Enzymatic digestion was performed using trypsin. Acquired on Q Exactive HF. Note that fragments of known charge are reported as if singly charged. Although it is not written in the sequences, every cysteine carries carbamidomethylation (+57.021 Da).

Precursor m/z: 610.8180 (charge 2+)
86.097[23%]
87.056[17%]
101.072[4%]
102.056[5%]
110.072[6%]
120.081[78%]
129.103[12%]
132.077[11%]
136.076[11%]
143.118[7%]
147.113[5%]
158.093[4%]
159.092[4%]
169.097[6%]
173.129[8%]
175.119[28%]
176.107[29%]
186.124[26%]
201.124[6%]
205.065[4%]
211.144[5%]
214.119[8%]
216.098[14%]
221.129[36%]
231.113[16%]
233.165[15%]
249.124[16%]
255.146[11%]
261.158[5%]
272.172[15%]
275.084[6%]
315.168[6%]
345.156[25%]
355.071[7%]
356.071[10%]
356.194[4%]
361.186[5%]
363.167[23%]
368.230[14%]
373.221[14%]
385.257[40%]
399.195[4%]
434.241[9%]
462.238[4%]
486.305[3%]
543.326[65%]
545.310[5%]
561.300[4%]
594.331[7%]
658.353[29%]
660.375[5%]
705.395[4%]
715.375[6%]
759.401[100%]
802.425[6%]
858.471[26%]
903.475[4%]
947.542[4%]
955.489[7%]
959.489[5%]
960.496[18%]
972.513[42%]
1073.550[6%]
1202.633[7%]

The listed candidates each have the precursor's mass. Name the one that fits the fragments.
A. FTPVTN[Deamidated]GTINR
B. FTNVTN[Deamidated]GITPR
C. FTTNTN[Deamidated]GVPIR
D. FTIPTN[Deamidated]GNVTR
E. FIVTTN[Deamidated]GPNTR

(B)
Matching the b and y ions to the spectrum gives 4 for A, 12 for B, 5 for C, 4 for D and 3 for E.

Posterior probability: 0.99
Annotated peaks: 86.097 = Imm-L/I; 87.056 = Imm-N; 120.081 = Imm-F; 158.093 = y1-NH3; 173.129 = internal VT-CO; 175.119 = y1; 186.124 = internal NV-CO; 201.124 = internal VT; 214.119 = internal NV; 216.098 = internal TN; 221.129 = a2; 231.113 = b2-H2O; 249.124 = b2; 255.146 = y2-NH3; 272.172 = y2; 315.168 = internal TNV; 345.156 = b3-H2O; 356.194 = y3-NH3; 363.167 = b3; 373.221 = y3; 434.241 = a4; 462.238 = b4; 486.305 = y4; 543.326 = y5; 658.353 = y6; 759.401 = y7; 858.471 = y8; 955.489 = y9-NH3; 972.513 = y9